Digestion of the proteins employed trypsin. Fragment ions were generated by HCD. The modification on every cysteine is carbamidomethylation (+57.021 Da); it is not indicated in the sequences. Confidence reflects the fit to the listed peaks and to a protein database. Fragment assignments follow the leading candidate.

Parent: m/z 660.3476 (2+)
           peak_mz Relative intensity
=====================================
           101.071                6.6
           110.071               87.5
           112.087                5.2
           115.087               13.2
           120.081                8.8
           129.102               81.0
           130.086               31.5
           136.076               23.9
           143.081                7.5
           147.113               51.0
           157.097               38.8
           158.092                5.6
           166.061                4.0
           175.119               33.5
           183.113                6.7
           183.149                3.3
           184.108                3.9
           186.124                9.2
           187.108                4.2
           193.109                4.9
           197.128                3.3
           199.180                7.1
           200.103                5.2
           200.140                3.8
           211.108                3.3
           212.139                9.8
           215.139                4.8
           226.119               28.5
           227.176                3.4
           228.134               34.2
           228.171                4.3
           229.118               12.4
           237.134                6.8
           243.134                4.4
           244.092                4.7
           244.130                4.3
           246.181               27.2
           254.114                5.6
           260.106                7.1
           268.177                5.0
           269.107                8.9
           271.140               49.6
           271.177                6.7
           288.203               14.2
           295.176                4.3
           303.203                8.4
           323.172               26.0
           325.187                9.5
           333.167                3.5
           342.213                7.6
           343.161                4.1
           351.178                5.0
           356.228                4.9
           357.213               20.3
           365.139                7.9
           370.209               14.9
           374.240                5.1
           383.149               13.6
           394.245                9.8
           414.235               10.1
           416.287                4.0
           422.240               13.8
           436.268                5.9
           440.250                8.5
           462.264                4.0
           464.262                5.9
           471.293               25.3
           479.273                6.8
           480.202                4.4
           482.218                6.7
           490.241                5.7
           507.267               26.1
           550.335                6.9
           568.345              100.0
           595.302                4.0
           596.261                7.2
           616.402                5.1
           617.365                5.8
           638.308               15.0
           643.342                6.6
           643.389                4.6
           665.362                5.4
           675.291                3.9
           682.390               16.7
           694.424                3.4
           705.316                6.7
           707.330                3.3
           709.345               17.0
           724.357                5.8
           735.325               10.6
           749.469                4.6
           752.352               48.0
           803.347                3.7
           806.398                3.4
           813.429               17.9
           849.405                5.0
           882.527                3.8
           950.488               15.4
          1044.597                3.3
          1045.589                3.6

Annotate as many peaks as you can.
147.113 (y(1) +K), 246.181 (y(2) +V), 374.240 (y(3) +Q), 471.293 (y(4) +P), 568.345 (y(5) +P), 682.390 (y(6) +N), 813.429 (y(7) +M), 950.488 (y(8) +H), 157.097 (b(1) +[Carbamyl]-L), 271.140 (b(2) +N), 370.209 (b(3) +V), 507.267 (b(4) +H), 638.308 (b(5) +M), 752.352 (b(6) +N), 849.405 (b(7) +P), 130.086 (y(1)-NH3), 228.171 (y(2)-H2O), 356.228 (y(3)-H2O), 357.213 (y(3)-NH3), 665.362 (y(6)-NH3), 254.114 (b(2)-NH3), 490.241 (b(4)-NH3), 735.325 (b(6)-NH3), 129.102 (a(1)), 342.213 (a(3)), 479.273 (a(4)), 724.357 (a(6)), 200.140 (internal-QV-CO), 226.119 (internal-PQ), 228.134 (internal-QV), 237.134 (internal-VH), 269.107 (internal-HM), 323.172 (internal-PPQ), 325.187 (internal-PQV), 351.178 (internal-NVH), 383.149 (internal-HMN), 422.240 (internal-PPQV), 480.202 (internal-HMNP), 482.218 (internal-NVHM), 101.071 (imm(Q)), 110.071 (imm(H))

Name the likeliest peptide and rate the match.
[Carbamyl]-LNVHMNPPQVK (confidence 99%)

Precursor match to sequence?
Expected m/z 660.3481; deviation -0.7 ppm.

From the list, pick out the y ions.
y1, y2, y3, y4, y5, y6, y7 and y8.

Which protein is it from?
Signal transducer and activator of transcription 5A (STAT5A, P42229), residues 360 to 370 (not unique: other genes encoding it, 1).

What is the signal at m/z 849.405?
Assignment for m/z 849.405: b(7), i.e. the first 7 residues (LNVHMNP), charge 1+.